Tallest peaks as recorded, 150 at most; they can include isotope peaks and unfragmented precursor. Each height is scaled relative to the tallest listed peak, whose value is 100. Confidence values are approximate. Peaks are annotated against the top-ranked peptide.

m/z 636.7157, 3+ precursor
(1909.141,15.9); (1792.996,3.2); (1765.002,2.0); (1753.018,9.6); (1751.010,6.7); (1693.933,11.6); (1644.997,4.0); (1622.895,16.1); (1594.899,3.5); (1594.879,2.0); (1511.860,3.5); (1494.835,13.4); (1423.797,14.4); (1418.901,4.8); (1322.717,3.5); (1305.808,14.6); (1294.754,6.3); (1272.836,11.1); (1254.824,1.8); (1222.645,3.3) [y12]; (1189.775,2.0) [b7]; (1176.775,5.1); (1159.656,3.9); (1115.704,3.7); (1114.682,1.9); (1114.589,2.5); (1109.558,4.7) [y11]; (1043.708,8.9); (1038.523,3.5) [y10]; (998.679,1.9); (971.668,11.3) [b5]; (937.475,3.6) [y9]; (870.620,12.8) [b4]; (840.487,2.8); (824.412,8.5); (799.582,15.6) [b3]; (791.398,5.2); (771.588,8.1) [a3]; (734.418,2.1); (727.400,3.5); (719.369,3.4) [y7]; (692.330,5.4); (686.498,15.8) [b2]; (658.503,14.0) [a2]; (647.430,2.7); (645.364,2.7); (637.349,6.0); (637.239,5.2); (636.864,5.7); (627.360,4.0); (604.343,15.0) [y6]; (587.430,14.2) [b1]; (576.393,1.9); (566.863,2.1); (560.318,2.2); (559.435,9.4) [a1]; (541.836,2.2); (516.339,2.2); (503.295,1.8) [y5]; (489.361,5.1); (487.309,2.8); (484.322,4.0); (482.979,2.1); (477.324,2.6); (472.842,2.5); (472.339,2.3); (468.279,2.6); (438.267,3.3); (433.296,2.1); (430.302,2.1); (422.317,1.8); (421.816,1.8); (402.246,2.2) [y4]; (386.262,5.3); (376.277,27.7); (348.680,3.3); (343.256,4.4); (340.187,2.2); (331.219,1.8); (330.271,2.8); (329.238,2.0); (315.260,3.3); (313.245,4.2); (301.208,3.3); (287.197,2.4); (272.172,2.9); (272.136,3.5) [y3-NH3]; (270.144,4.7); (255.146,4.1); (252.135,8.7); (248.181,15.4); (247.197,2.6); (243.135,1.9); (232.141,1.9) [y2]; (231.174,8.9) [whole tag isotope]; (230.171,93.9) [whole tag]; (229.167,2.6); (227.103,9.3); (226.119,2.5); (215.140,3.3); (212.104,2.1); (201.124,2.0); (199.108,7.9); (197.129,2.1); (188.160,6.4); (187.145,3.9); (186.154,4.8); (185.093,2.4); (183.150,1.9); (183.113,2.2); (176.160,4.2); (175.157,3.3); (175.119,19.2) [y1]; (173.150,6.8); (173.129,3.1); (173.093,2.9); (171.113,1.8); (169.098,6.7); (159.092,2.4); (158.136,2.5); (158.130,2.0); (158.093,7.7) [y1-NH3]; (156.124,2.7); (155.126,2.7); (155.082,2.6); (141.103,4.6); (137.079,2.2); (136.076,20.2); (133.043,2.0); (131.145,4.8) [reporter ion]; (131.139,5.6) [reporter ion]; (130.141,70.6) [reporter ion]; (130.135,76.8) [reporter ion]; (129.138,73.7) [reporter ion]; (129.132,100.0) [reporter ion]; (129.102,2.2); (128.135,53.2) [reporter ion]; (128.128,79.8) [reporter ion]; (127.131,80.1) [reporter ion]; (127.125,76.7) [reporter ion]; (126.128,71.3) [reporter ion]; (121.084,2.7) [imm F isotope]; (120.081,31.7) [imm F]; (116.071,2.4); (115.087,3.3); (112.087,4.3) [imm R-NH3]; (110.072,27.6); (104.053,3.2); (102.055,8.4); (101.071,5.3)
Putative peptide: [+229.1629]-K[+229.1629]VLATAFDTTLGGR
Confidence: 99%
Mods: a TMT 6/10/11-plex tag on the N-terminus and a TMT 6/10/11-plex tag on K1; Chemical formula: C80[13C]8H148N20[15N]2O24; Monoisotopic mass: 1907.1246 Da; Precursor mass error: +0.4 ppm; Bond coverage: 11 of 13; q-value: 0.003; From protein: Heat shock 70 kDa protein 4 (HSPA4, P34932); Residues: 221-234; Taxon: Homo sapiens; Neutral mass: 1907.125 Da; Specificity: one end was not made by the enzyme; Order not fixed by the main ion series: A6-F7, L11-G12

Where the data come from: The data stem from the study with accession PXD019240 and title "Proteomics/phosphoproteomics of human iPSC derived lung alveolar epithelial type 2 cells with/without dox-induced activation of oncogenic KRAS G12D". Species: Homo sapiens. The sample: strain: iPSC line with NKX2-1 GFP and SFTPC tdTomato reporters; material: iPSC-derived alveolar epithelial type 2 cells; genotype: doxycycline-inducible KRAS G12D in AAVS1; extract: whole proteome; tmt mix: doxycycline vs vehicle. The proteins underwent trypsin digestion. Spectra were acquired on Q Exactive HF-X. The peak lists were processed by MaxQuant, which moves fragments of known charge to their 1+ m/z.